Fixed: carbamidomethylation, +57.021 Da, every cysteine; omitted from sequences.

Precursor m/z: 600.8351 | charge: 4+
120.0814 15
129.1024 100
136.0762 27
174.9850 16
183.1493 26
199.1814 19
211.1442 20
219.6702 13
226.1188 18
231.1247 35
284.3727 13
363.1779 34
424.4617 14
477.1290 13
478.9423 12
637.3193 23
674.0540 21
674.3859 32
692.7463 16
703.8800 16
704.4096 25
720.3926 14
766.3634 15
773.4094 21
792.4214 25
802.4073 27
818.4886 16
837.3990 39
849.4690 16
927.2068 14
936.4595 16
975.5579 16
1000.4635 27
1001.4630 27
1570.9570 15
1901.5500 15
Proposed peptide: DKHPIIILKDVKYAELRAM(ox)M
ID confidence: likely
Lower-ranked matches: DKHPIIILKDVKYAELRAMM(ox) (unlikely)
Observed mass: 2399.311 Da
Peak labels under the best match: y7 at 837.3990, b3-18 at 363.1779, y17^3 13C at 674.3859, imm(Y) at 136.0762, y8 13C at 1001.4630, y8 at 1000.4635, b6 at 704.4096, y13^2 at 792.4214, y5 at 637.3193, y17^3 at 674.0540, b2-18 at 226.1188, y8-64 at 936.4595, y6 at 766.3634

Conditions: Material from Trichoplusia ni was analysed. Sample conditions: strain: High Five cells; material: purified recombinant human UBR4/KCMF1/CALM1 complex with copurified insect proteins; extract: HisTrap affinity and size-exclusion purification. Enzyme used for proteolysis: Asp-N. For these measurements the instrument was Orbitrap Exploris 480 and fragmentation was done by HCD.